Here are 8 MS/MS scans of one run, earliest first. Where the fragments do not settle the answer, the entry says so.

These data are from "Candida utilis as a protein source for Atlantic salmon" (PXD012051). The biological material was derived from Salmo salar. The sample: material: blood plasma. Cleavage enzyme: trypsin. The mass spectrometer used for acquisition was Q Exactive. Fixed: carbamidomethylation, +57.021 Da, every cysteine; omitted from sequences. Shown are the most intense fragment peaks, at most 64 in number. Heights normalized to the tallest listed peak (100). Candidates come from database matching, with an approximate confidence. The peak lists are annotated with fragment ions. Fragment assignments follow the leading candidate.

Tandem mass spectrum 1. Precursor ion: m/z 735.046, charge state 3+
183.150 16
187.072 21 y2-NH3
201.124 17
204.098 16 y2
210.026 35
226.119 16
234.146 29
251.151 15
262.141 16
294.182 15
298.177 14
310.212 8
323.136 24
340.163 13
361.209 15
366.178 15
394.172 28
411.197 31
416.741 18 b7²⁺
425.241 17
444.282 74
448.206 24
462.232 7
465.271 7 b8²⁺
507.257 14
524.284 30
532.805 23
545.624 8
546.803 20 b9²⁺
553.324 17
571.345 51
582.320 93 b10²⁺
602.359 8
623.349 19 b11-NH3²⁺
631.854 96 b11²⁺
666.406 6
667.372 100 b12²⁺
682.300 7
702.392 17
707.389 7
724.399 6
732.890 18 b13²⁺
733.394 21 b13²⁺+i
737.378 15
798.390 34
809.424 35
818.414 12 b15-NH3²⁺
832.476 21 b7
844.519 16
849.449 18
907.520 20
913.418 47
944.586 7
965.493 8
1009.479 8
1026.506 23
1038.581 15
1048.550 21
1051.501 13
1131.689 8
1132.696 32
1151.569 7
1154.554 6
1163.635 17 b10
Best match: RLPHLTNPYAVAMTSYALAN (0.90)

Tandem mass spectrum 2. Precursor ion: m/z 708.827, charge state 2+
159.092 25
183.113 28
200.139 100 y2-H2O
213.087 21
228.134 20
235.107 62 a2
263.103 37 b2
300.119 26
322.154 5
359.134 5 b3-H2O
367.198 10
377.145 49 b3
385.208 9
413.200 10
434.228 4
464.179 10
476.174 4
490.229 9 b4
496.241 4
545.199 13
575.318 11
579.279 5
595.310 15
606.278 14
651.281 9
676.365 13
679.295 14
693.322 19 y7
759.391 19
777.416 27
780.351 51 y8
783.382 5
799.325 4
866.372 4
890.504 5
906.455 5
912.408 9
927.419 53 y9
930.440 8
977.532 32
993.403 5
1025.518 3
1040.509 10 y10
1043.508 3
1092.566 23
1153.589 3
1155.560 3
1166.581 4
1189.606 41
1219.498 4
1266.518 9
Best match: DFNLFSSD(-18.01)GYAAK (0.30)

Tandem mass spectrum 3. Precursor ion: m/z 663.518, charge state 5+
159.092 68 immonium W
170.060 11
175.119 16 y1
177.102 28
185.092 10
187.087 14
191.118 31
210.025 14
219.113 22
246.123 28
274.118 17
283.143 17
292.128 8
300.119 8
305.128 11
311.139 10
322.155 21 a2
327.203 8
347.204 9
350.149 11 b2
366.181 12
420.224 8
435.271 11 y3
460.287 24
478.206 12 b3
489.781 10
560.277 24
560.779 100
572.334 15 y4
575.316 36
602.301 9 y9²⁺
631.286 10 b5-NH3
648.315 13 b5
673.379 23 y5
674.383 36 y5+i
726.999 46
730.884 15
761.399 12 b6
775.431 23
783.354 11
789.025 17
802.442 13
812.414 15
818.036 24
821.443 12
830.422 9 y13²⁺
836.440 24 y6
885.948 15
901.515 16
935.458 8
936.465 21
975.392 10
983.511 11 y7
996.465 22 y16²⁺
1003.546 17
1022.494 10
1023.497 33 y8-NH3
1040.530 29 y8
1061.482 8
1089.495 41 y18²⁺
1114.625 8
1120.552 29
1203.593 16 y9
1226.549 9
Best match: WYQIGIVSWGEGCDRDGKYGFYTHLFR selected as M+3 (0.99)

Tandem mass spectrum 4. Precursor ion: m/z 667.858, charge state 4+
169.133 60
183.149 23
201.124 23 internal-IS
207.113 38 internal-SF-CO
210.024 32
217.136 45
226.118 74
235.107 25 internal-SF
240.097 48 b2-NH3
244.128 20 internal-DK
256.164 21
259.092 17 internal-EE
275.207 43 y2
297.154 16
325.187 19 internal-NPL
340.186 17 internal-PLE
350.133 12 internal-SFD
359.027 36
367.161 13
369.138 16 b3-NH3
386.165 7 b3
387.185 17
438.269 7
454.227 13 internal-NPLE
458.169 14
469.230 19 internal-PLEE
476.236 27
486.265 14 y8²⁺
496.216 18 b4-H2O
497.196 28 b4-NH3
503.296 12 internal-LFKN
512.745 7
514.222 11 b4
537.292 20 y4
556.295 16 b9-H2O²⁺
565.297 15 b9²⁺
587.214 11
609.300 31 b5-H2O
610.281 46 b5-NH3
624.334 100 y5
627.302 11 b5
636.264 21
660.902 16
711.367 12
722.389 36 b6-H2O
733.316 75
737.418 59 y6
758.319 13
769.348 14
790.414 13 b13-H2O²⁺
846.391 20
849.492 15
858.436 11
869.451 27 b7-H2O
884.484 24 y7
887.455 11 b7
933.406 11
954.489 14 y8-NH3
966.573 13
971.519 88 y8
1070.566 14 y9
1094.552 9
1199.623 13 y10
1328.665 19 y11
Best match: QQEQILFKNPLEEVSFISFDKK selected as M+1 (0.98)

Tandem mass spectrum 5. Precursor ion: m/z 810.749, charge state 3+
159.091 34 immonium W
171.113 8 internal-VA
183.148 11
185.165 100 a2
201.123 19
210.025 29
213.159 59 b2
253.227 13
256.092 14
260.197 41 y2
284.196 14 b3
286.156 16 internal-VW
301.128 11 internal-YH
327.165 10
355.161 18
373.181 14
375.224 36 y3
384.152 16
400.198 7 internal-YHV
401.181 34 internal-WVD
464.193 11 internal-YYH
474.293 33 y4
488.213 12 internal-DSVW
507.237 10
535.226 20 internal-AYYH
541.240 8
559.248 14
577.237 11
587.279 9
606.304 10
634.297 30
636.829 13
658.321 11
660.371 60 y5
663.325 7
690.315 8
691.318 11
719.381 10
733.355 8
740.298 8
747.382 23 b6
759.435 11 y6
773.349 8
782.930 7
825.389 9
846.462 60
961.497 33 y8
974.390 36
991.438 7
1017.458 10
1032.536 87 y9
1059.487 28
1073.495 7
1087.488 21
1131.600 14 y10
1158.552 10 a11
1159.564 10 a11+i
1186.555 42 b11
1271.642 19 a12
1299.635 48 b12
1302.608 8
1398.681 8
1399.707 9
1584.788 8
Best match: IVAYYHVGAD(-18.01)DLVADSVWVDIK (0.45); else IVAYYHVGADD(-18.01)LVADSVWVDIK (0.45)

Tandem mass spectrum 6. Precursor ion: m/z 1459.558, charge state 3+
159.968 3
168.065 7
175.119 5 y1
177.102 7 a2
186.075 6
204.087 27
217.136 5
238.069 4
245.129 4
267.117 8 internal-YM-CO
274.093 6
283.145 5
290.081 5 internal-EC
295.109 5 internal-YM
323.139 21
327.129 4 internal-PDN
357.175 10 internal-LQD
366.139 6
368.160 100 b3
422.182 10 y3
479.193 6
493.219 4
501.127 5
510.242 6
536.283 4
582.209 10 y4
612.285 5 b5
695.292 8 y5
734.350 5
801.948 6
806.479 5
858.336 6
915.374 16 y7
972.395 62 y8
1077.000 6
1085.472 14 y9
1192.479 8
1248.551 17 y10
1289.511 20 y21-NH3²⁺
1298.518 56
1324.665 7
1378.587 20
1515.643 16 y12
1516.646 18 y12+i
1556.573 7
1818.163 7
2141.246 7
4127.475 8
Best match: GFYMLQDFDECEEDPDNGCTQFCH(+15.99)NYIGGYLCSCR selected as M+3 (0.85)

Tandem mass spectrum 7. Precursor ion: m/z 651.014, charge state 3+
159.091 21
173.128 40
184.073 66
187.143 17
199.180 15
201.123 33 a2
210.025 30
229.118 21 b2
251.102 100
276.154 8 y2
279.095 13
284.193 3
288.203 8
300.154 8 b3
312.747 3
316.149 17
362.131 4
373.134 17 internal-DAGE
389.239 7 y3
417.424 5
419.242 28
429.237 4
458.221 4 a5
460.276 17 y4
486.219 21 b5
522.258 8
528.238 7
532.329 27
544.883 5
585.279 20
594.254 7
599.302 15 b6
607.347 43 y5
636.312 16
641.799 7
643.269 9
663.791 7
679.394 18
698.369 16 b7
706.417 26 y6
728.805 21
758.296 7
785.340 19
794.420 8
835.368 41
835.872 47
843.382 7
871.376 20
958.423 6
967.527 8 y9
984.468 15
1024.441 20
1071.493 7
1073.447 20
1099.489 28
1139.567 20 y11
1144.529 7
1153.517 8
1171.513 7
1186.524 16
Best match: LDAGEIVIGDGGFVFALEK selected as M+1 (0.99)

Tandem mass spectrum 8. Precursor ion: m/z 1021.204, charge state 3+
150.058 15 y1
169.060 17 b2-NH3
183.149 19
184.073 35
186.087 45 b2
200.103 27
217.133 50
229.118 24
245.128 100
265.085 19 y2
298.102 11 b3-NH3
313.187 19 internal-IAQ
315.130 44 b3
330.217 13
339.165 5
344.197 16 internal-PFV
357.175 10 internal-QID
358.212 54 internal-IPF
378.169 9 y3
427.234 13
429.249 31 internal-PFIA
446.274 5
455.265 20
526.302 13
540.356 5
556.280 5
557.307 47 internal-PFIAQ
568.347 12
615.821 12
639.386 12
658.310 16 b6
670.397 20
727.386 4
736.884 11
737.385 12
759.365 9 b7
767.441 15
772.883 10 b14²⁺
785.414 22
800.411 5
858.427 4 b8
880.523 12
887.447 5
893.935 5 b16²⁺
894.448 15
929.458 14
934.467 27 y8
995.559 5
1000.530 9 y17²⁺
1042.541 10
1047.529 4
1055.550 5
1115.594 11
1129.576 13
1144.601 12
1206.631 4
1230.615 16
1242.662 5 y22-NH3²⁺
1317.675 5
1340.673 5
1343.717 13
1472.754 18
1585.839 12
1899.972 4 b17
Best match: NAEPFVTVSDKQIDIEIP(+15.99)IPFIAQLDM selected as M+2 (0.75); else NAEPFVTVSDKQIDIEIPIP(+15.99)FIAQLDM selected as M+2 (0.10)